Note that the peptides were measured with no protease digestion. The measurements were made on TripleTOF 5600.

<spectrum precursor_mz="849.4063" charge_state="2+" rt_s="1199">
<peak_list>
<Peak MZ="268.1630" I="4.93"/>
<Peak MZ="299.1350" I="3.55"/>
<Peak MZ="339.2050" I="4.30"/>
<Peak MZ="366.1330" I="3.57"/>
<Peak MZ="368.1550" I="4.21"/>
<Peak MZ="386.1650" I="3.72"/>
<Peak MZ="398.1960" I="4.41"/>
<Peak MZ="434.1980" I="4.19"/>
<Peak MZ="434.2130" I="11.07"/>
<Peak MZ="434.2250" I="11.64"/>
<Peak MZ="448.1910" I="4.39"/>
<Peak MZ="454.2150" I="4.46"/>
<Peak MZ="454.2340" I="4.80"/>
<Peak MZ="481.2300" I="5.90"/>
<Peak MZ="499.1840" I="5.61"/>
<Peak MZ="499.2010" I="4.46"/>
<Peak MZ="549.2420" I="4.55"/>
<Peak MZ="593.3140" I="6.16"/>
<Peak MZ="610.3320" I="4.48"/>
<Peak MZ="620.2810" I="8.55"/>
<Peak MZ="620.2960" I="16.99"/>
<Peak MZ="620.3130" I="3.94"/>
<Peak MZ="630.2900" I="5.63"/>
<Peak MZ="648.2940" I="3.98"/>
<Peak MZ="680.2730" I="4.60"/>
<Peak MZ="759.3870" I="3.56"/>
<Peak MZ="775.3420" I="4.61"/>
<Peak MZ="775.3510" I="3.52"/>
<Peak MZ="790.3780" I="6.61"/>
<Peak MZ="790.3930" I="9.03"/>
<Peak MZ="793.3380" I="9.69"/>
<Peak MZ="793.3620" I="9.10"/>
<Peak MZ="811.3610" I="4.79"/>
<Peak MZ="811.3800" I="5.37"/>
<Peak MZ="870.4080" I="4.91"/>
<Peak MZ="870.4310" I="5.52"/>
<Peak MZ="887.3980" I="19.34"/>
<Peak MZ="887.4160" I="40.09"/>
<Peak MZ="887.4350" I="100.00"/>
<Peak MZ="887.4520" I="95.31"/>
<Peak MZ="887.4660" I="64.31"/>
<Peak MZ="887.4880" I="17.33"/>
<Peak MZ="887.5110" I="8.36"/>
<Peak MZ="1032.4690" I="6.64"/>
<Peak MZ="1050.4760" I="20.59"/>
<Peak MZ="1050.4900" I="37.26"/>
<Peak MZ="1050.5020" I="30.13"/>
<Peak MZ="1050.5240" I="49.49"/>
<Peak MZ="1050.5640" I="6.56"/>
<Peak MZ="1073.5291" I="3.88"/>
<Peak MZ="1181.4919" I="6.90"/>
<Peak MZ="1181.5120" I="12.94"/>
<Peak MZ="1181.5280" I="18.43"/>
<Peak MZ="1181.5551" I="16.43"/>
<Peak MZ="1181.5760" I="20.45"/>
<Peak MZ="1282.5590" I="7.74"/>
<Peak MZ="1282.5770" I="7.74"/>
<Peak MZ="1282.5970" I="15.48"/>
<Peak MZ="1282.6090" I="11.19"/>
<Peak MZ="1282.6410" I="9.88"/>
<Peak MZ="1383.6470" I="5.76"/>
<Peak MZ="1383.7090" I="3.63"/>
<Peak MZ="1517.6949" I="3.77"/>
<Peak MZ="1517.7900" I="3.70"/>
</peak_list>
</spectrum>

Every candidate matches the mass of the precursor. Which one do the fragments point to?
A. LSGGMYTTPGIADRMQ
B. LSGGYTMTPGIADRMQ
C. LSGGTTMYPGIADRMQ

Final answer: C, LSGGTTMYPGIADRMQ. Totals of matched b and y ions: 7 for A, 7 for B and 11 for C.

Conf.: very strong, 99%
Explained peaks:
int PGI: 268.16
int PGIA: 339.21
b5-H2O: 398.20
y3: 434.21
y4: 549.24
int PGIADR: 610.33
y5: 620.28
b7-H2O: 630.29
b7: 648.29
y7: 790.39
b8-H2O: 793.36
b8: 811.36
y8-NH3: 870.41
y8: 887.44
y9: 1050.50
y10: 1181.56
y11: 1282.60
y12: 1383.65